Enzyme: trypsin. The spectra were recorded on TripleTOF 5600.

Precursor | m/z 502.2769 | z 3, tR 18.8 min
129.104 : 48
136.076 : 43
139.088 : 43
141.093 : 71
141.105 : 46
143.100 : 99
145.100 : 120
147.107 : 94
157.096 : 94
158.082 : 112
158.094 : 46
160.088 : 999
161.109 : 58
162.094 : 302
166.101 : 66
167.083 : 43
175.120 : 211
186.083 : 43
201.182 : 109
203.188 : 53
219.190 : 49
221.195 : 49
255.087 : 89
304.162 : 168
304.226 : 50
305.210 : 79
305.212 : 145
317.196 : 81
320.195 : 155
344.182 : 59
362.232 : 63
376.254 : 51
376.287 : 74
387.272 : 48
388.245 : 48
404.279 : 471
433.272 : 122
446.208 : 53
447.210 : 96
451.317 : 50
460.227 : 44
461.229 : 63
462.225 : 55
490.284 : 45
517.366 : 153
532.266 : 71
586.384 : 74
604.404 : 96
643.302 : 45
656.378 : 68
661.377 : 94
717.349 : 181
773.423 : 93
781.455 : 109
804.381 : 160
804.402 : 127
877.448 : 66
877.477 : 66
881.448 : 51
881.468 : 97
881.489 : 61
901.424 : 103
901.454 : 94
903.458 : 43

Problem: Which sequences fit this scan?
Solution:
1. [iTRAQ8plex]-VLSPSGQVEER: very high, 99%

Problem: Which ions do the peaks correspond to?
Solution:
  158.094 y1-NH3
  175.120 y1
  304.162 y2
  305.210 intact tag
  376.287 a1
  404.279 b1
  517.366 b2
  532.266 y4
  586.384 b3-H2O
  604.404 b3
  643.302 y5-NH3
  717.349 y6
  804.381 y7
  901.424 y8

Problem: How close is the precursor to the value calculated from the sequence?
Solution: Error in ppm: -7.4 (calculated m/z 502.2806).

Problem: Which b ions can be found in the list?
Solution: b1, b2 and b3.